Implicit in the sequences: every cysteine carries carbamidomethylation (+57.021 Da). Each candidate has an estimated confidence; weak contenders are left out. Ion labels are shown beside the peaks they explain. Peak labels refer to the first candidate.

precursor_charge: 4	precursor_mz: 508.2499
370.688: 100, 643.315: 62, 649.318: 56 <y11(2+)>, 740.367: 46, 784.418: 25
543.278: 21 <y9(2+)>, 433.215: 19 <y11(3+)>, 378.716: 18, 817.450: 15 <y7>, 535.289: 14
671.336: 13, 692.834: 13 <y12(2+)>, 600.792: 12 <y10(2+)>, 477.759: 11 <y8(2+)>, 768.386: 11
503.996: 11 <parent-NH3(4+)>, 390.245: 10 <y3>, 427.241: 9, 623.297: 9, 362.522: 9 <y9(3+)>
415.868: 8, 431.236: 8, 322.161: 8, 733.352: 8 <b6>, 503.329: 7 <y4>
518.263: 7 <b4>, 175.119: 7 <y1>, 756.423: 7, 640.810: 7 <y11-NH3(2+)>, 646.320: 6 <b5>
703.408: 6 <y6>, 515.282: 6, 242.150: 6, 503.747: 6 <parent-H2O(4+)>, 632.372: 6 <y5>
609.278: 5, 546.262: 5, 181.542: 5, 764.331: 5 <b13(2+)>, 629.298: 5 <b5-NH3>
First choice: KIM[Oxidation]EQSPDMHNAEISKR
Confidence: 99%
Modifications: oxidation on M3
Calculated mass: 2028.9721 Da
Error: -0.8 ppm
Bonds covered: 12 of 16
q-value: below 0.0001
Measured neutral mass: 2028.970 Da
Stretches of unproven order: K1-E4, S15-K16

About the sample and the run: Material from Homo sapiens was analysed. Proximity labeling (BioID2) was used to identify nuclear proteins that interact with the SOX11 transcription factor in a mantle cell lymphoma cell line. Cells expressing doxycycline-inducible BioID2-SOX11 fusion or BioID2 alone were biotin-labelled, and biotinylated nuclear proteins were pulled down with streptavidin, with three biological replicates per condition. Conditions of this sample: strain: JVM2; material: nuclear protein extract; genotype: BioID2-SOX11 fusion; treatment: doxycycline 0.1 ug/mL and biotin 50 uM; time: 24 h; extract: streptavidin pull-down of biotinylated proteins. Protease: trypsin. The measurements used Orbitrap Fusion Lumos as the mass spectrometer and HCD for fragmentation.